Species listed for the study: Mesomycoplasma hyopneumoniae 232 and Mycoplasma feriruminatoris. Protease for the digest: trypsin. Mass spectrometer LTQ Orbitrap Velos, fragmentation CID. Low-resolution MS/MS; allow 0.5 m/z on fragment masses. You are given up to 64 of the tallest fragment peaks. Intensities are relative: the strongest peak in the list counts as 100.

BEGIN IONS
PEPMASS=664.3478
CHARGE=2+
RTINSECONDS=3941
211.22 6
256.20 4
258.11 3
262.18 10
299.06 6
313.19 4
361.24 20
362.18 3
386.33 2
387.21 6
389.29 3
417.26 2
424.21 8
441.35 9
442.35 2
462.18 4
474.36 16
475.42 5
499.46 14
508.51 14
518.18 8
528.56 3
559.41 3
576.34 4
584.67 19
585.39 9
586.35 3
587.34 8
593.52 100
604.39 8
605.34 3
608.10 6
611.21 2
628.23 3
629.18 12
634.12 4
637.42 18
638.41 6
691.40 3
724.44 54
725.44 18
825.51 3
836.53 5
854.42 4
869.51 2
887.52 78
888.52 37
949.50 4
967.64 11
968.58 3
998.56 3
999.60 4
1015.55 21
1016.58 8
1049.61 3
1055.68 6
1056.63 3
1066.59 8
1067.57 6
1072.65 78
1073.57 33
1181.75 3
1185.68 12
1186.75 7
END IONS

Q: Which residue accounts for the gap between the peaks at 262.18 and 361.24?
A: Spacing 99.06 -> valine (V), residue mass 99.07.

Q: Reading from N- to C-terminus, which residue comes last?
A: Lysine, K.

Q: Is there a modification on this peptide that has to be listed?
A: No modification to report.

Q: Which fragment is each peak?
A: 262.18 -> y2 +DK, 361.24 -> y3 +V, 474.36 -> y4 +I, 637.42 -> y5 +Y, 724.44 -> y6 +S, 887.52 -> y7 +Y, 1015.55 -> y8 +Q, 508.51 -> y8²⁺, 1072.65 -> y9 +G, 1185.68 -> y10 +L, 593.52 -> y10²⁺, 629.18 -> y11²⁺ +A, 256.20 -> b3 +AAL, 313.19 -> b4 +G, 441.35 -> b5 +Q, 604.39 -> b6 +Y, 691.40 -> b7 +S, 854.42 -> b8 +Y, 967.64 -> b9 +I, 1066.59 -> b10 +V, 1181.75 -> b11 +D, 869.51 -> y7-H2O, 998.56 -> y8-NH3, 499.46 -> y8-H2O²⁺, 424.21 -> b5-NH3, 587.34 -> b6-NH3, 836.53 -> b8-H2O, 949.50 -> b9-H2O, 1049.61 -> b10-NH3, 576.34 -> a6, 362.18 -> y3 isotope, 442.35 -> b5 isotope, 475.42 -> y4 isotope, 605.34 -> b6 isotope, 638.41 -> y5 isotope, 725.44 -> y6 isotope, 888.52 -> y7 isotope, 968.58 -> b9 isotope, 1016.58 -> y8 isotope, 1067.57 -> b10 isotope, 1073.57 -> y9 isotope, 1186.75 -> y10 isotope

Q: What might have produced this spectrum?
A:
- AALGQYSYIVDK - 99%

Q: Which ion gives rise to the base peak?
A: The ion y10²⁺ accounts for m/z 593.52: the last 10 residues (LGQYSYIVDK), charge 2+.

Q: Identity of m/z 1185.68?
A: Assignment for m/z 1185.68: y10, i.e. the last 10 residues (LGQYSYIVDK), charge 1+.

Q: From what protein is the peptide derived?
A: Uncharacterized protein (mhp493, Q600G2, Mesomycoplasma hyopneumoniae), residues 159 to 170.